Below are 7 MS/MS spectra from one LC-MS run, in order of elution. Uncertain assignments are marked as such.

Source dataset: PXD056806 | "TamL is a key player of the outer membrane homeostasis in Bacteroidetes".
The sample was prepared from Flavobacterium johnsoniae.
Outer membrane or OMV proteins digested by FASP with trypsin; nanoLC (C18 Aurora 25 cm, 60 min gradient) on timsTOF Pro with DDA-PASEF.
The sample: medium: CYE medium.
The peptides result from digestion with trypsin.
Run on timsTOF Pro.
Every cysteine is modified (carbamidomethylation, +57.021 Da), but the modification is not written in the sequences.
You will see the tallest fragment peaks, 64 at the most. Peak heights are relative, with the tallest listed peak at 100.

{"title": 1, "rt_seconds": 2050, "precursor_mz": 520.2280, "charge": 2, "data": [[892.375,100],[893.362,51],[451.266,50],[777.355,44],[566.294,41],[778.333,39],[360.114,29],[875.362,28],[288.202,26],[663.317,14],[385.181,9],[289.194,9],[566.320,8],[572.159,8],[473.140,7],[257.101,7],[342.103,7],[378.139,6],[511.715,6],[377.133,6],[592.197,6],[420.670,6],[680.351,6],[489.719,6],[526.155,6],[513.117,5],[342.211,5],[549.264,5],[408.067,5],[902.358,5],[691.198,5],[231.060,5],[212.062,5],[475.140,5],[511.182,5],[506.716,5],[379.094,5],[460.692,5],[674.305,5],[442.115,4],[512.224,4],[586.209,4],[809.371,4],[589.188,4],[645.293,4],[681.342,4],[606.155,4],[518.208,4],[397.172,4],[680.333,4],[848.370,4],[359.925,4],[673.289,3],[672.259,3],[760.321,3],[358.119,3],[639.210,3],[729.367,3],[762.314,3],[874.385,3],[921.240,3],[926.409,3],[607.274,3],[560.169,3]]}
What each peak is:
288.202 → y2 +LR
451.266 → y3 +Y
566.294 → y4 +D
680.333 → y5 +N
777.355 → y6 +D[-18.0106]
892.375 → y7 +D
360.114 → b3 +FDD[-18.0106]
589.188 → b5 +ND
549.264 → y4-NH3
663.317 → y5-NH3
760.321 → y6-NH3
875.362 → y7-NH3
342.103 → b3-H2O
572.159 → b5-NH3
511.715 → precursor-NH3^2
Match: FDD[-18.0106]NDYLR
Confidence: 90%
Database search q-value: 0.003
Order not fixed by the main ion series: L7-R8

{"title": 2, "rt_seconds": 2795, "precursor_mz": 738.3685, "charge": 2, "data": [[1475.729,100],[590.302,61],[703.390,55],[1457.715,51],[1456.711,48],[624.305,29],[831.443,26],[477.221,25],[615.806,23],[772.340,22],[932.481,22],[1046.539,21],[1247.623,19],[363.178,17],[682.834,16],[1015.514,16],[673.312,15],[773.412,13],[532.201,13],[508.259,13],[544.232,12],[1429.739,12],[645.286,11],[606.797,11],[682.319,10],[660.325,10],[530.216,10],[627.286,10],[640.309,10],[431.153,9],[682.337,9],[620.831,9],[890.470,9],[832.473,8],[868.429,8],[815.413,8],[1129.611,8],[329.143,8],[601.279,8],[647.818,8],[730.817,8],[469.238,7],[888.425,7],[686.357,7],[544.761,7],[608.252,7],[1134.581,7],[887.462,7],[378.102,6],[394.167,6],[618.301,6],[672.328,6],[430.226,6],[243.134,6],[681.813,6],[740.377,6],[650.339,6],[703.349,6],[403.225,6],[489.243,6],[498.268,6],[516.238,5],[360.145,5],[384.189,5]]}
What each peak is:
363.178 → y3 +GMR
477.221 → y4 +N
590.302 → y5 +L
703.390 → y6 +L
831.443 → y7 +Q
932.481 → y8 +T
1046.539 → y9 +N
1247.623 → y12 +GGS
624.305 → y12^2
681.813 → y13^2 +N[+0.9840]
544.232 → b6
645.286 → b7 +T
686.357 → y6-NH3
615.806 → y12-NH3^2
673.312 → y13-NH3^2
868.429 → b9-H2O
516.238 → a6
Match: IN[+0.9840]GGSNTQLLNGMR
Confidence: 98%
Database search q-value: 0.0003
Order not fixed by the main ion series: G3-S5, G12-R14

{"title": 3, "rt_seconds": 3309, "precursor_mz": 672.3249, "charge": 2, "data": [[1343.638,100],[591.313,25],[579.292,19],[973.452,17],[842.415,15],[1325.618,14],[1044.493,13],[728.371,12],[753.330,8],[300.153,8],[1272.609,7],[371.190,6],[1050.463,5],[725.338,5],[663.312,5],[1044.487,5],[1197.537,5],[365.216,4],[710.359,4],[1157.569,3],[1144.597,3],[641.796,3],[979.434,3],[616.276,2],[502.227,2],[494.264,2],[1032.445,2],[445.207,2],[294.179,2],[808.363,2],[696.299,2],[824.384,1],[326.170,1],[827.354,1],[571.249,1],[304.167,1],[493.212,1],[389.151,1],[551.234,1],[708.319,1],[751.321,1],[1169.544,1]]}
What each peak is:
294.179 → y2 +FK
365.216 → y3 +A
494.264 → y4 +E
591.313 → y5 +P
728.371 → y6 +H
842.415 → y7 +N
973.452 → y8 +M
1044.493 → y9 +A
1157.569 → y10 +L
579.292 → y10^2
1272.609 → y11 +D
300.153 → b3 +ADL
371.190 → b4 +A
502.227 → b5 +M
616.276 → b6 +N
753.330 → b7 +H
979.434 → b9 +PE
1050.463 → b10 +A
1197.537 → b11 +F
710.359 → y6-H2O
1032.445 → b10-H2O
725.338 → a7
1169.544 → a11
663.312 → precursor-H2O^2
1343.638 → precursor
445.207 → int. PEAF
Match: ADLAMNHPEAFK
Confidence: 99%
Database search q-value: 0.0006
Specificity: one end was not made by the enzyme
Order not fixed by the main ion series: none

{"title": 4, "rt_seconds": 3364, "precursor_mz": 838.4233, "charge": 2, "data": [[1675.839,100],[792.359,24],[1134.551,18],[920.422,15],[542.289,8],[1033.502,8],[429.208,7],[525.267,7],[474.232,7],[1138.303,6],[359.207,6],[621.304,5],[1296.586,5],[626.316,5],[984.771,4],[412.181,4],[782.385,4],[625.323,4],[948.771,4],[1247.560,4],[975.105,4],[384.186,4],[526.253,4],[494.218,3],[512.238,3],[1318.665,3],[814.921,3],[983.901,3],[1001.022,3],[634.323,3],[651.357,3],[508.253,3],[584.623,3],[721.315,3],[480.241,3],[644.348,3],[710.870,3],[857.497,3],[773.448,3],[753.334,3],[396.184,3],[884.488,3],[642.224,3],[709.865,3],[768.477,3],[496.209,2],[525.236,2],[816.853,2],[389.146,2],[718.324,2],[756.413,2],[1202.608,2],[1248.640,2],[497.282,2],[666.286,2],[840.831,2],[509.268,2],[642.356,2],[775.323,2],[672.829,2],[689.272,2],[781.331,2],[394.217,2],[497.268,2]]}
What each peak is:
359.207 → y3 +PSR
474.232 → y4 +D
621.304 → y5 +F
792.359 → y7 +GN
920.422 → y8 +Q
1033.502 → y9 +L
1134.551 → y10 +T
709.865 → y13^2 +GNI
429.208 → b5
542.289 → b6 +I
756.413 → b8 +TL
884.488 → b9 +Q
1202.608 → b12 +GNF
718.324 → y6-NH3
775.323 → y7-NH3
508.253 → y9-H2O^2
672.829 → y12-NH3^2
412.181 → b5-NH3
525.267 → b6-NH3
625.323 → b7-H2O
626.316 → b7-NH3
1675.839 → precursor
Match: LSGGNITLQGNFDPSR
Confidence: 99%
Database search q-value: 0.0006
Specificity: one end was not made by the enzyme
Order not fixed by the main ion series: L1-G3, G4-N5, G10-N11, P14-R16

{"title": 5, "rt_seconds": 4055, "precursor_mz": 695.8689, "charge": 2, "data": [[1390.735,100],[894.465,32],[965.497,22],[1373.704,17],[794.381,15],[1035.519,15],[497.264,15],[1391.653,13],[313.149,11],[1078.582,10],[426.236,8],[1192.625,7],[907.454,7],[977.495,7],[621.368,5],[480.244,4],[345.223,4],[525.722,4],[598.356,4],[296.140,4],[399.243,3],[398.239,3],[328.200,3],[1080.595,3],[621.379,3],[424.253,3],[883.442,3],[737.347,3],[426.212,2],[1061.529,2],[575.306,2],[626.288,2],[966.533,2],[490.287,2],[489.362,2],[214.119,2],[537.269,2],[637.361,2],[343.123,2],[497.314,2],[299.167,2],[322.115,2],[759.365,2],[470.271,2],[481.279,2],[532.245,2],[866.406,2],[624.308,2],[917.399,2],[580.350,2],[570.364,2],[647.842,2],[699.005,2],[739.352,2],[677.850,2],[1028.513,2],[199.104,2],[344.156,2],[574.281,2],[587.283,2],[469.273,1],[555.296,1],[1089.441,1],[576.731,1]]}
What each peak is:
345.223 → y3 +GIR
621.368 → y5 +IY
894.465 → y8 +GSE
965.497 → y9 +A
1078.582 → y10 +L
1192.625 → y11 +N
199.104 → b2 +PT
313.149 → b3 +N
426.236 → b4 +L
497.264 → b5 +A
883.442 → b9
328.200 → y3-NH3
480.244 → b5-NH3
537.269 → b6-NH3
1028.513 → b10-H2O
398.239 → a4
469.273 → a5
Match: PTNLAGSEIYGIR
Confidence: 99%
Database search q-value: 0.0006
Specificity: one end was not made by the enzyme
Order not fixed by the main ion series: P1-T2, G6-E8, G11-R13

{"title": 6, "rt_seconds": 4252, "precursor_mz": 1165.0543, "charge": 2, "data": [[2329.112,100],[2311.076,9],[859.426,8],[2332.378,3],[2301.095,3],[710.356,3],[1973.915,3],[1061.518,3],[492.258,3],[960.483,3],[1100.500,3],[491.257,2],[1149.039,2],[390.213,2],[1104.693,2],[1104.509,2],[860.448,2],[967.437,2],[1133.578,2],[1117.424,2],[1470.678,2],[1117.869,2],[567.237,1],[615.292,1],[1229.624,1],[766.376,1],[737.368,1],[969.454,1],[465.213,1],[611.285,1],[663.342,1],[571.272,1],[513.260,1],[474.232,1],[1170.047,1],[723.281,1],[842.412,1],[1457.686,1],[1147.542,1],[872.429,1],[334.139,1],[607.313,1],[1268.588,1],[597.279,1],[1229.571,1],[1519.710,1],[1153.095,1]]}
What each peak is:
390.213 → y4
491.257 → y5 +T
859.426 → y9
960.483 → y10 +T
1061.518 → y11 +T
1229.624 → y13 +PA
1457.686 → y15 +NN
872.429 → b7
1100.500 → b9 +NN
1268.588 → b11 +PA
1470.678 → b13 +TT
474.232 → y5-NH3
842.412 → y9-NH3
969.454 → b8-NH3
2329.112 → precursor
Match: GYVFELYNNPATTGPDVTTGGR
Confidence: 90%
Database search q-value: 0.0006
Specificity: one end was not made by the enzyme
Order not fixed by the main ion series: G1-Y7, P10-A11, G14-V17, T19-R22

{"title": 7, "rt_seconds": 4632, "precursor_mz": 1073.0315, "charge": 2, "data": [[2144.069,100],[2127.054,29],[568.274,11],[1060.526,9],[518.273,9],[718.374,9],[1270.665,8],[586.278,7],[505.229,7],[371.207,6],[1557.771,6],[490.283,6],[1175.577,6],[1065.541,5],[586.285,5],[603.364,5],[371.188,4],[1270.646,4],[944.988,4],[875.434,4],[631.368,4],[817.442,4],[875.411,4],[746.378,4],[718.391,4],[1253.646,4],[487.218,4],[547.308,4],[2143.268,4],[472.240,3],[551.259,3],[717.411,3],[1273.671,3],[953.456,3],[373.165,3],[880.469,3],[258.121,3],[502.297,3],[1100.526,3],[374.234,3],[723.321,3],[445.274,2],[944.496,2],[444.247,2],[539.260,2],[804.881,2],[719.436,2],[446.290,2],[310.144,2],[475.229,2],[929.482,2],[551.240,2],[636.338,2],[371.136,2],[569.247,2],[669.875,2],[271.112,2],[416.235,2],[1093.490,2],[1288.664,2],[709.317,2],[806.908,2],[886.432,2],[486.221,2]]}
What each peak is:
547.308 → y5
717.411 → y7 +GI
880.469 → y8 +Y
953.456 → b10
Match: GNVVSNPGDLM[+15.9949]YYGIDATIK via the M+2 peak
Confidence: 35%
Not ruled out: GN[+0.9840]VVSNPGDLM[+15.9949]YYGIDATIK via the M+1 peak [15%]; anything else [50%]